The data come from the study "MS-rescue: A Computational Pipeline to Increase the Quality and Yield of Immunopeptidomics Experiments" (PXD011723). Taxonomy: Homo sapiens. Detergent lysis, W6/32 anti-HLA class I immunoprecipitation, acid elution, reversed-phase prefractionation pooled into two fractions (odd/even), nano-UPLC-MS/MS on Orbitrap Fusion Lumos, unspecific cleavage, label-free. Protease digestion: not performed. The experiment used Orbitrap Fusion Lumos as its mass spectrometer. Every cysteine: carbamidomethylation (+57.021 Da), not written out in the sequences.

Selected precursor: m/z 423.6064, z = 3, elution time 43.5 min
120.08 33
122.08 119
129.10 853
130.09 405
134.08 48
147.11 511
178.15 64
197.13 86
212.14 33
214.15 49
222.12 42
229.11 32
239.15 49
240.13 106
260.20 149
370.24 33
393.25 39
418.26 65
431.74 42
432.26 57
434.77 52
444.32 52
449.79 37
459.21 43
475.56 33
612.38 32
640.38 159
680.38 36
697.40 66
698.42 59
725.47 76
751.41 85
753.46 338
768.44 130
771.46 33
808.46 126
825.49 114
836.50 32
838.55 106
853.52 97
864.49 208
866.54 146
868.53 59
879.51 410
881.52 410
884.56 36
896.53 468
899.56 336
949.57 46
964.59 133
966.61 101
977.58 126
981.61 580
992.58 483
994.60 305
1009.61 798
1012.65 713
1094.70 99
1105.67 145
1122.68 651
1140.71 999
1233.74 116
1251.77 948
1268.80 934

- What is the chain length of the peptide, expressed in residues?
  The peptide has 11 residues.

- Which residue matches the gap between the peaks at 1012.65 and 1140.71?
  Delta = 128.06; match: glutamine (Q) (residue mass 128.06).

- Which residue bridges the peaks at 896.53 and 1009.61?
  The observed gap, 113.08, agrees with the residue mass of leucine or isoleucine (L/I), 113.08.

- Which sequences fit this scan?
  KQLALRDALLK (confident, 99%)

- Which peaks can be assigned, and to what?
  147.11 -> y1, 260.20 -> y2, 444.32 -> y4, 899.56 -> y8, 1012.65 -> y9, 1140.71 -> y10, 370.24 -> b3, 825.49 -> b7, 896.53 -> b8, 1009.61 -> b9, 129.10 -> y1-H2O, 130.09 -> y1-NH3, 698.42 -> y6-NH3, 239.15 -> b2-H2O, 240.13 -> b2-NH3, 120.08 -> b2-H2O^2+, 212.14 -> b4-H2O^2+, 808.46 -> b7-NH3, 879.51 -> b8-NH3, 992.58 -> b9-NH3, 1105.67 -> b10-NH3, 868.53 -> a8, 981.61 -> a9, 1268.80 -> prec

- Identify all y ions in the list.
  y1, y2, y4, y8, y9 and y10.

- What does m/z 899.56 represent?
  Ion y8 is the peak at m/z 899.56: the last 8 residues (ALRDALLK), charge 1+.